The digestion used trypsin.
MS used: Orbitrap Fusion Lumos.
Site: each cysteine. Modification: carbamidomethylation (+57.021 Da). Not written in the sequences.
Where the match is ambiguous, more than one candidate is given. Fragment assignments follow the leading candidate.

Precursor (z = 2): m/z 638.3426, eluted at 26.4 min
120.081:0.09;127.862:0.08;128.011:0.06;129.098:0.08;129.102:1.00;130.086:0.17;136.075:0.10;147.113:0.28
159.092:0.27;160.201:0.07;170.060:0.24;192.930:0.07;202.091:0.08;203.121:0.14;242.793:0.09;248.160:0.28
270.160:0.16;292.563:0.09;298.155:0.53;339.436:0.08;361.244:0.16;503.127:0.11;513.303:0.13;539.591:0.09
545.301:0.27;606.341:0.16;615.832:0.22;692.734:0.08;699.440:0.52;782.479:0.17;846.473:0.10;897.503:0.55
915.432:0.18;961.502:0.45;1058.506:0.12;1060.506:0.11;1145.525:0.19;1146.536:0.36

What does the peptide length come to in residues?
11 amino acid residues.

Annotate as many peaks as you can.
147.113 y1
248.160 y2
361.244 y3
699.440 y7
846.473 y8
961.502 y9
545.301 y10++
915.432 b8
129.102 y1-H2O
130.086 y1-NH3
782.479 y8-CH4SO
897.503 y9-CH4SO
513.303 y10-CH4SO++
298.155 b2-NH3
606.341 precursor-CH4SO++
159.092 Imm-W

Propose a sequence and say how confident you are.
WKDM(ox)PGALLTK
Certainty: secure
Could also be: none found

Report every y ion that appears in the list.
y1, y2, y3, y7, y8, y9 and y10.

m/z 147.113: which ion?
The annotation at m/z 147.113 is y1, which stands for the last residue (K), charge 1+.

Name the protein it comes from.
Endonuclease/exonuclease/phosphatase domain-containing protein (Fjoh_3412, A5FED8), residues 181 to 191.

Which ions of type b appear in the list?
b8.